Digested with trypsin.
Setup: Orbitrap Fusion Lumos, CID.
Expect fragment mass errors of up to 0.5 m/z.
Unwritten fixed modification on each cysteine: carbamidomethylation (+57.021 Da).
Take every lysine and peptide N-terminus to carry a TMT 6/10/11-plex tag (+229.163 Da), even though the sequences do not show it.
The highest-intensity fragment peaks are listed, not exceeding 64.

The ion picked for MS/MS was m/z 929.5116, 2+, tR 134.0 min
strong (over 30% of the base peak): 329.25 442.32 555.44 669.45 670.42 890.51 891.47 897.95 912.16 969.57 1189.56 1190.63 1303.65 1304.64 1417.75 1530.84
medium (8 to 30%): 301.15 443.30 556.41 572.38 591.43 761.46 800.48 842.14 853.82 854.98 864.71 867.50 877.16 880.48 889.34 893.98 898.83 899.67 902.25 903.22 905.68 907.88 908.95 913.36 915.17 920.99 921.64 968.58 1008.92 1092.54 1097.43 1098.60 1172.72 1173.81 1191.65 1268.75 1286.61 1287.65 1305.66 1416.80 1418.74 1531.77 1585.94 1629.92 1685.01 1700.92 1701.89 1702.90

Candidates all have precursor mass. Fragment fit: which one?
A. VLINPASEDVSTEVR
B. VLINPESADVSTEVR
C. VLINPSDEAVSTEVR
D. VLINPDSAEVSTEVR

C
Tally of matched b and y ions: 9 for A, 9 for B, 14 for C and 11 for D.

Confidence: 99%
Assignments: 591.43 -> y5, 761.46 -> y7 +AV, 890.51 -> y8 +E, 1092.54 -> y10 +SD, 1189.56 -> y11 +P, 1303.65 -> y12 +N, 1416.80 -> y13 +I, 329.25 -> b1 +V, 442.32 -> b2 +L, 555.44 -> b3 +I, 669.45 -> b4 +N, 968.58 -> b7 +PSD, 1286.61 -> y12-NH3, 301.15 -> a1, 443.30 -> b2 isotope, 556.41 -> b3 isotope, 1287.65 -> y12-NH3 isotope